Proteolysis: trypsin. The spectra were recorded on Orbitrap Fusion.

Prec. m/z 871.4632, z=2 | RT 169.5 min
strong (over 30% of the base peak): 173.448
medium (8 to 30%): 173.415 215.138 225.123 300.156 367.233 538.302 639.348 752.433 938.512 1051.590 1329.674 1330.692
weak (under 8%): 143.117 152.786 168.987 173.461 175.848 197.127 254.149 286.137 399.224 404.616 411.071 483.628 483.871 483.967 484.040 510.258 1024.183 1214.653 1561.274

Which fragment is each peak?
mz,ion
538.302,y4
639.348,y5
752.433,y6
938.512,y7
1051.590,y8
1214.653,y9
1329.674,y10
300.156,b3
225.123,b2-18
510.258,b5-18
215.138,a2
286.137,internal-GID
399.224,internal-LGID

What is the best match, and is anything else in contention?
ELGIDYIWLTPFFK
Probability correct: 99%

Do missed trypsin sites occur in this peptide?
No site was missed.

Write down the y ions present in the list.
y4, y5, y6, y7, y8, y9 and y10.